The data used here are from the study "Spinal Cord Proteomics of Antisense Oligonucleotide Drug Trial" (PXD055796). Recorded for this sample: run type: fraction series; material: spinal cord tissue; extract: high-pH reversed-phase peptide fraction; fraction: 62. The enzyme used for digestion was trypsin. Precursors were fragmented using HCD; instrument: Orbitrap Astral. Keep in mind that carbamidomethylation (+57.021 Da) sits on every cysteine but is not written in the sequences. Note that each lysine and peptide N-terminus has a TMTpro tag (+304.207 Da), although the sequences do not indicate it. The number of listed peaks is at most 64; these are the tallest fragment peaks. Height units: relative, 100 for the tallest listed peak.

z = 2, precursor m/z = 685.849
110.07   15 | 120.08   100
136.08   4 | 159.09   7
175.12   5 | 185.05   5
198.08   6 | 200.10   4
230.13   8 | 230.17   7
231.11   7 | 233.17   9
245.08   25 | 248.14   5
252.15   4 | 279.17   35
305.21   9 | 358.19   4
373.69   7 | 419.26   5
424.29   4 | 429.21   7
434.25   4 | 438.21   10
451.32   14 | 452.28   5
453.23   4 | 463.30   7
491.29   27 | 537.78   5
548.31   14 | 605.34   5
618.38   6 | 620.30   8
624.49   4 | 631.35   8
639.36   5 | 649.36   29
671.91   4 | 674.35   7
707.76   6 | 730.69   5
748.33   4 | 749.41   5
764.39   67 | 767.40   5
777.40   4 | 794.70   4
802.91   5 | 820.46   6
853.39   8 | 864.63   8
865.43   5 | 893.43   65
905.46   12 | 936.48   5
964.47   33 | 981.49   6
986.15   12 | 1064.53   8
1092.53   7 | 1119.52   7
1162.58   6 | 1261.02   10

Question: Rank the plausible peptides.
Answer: WGTDEAQFI
Confidence: very strong
Next best: none found

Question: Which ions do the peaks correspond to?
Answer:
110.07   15 [unknown] | 120.08   100 [immonium F]
136.08   4 [unknown] | 159.09   7 [immonium W]
175.12   5 [unknown] | 185.05   5 [unknown]
198.08   6 [unknown] | 200.10   4 [internal AQ]
230.13   8 [unknown] | 230.17   7 [unknown]
231.11   7 [unknown] | 233.17   9 [unknown]
245.08   25 [internal DE] | 248.14   5 [unknown]
252.15   4 [unknown] | 279.17   35 [y2]
305.21   9 [tag ion] | 358.19   4 [unknown]
373.69   7 [unknown] | 419.26   5 [unknown]
424.29   4 [unknown] | 429.21   7 [unknown]
434.25   4 [unknown] | 438.21   10 [unknown]
451.32   14 [unknown] | 452.28   5 [unknown]
453.23   4 [unknown] | 463.30   7 [a1]
491.29   27 [b1] | 537.78   5 [unknown]
548.31   14 [b2] | 605.34   5 [unknown]
618.38   6 [unknown] | 620.30   8 [unknown]
624.49   4 [unknown] | 631.35   8 [b3-H2O]
639.36   5 [unknown] | 649.36   29 [b3]
671.91   4 [unknown] | 674.35   7 [unknown]
707.76   6 [unknown] | 730.69   5 [unknown]
748.33   4 [unknown] | 749.41   5 [unknown]
764.39   67 [b4] | 767.40   5 [unknown]
777.40   4 [unknown] | 794.70   4 [unknown]
802.91   5 [unknown] | 820.46   6 [unknown]
853.39   8 [unknown] | 864.63   8 [unknown]
865.43   5 [a5] | 893.43   65 [b5]
905.46   12 [unknown] | 936.48   5 [a6]
964.47   33 [b6] | 981.49   6 [unknown]
986.15   12 [unknown] | 1064.53   8 [a7]
1092.53   7 [b7] | 1119.52   7 [unknown]
1162.58   6 [unknown] | 1261.02   10 [unknown]

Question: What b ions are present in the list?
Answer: b1, b2, b3, b4, b5, b6 and b7.

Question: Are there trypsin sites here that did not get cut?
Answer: The peptide contains none.

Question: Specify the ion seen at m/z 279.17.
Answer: That peak, m/z 279.17, is y2: the last 2 residues (FI), charge 1+.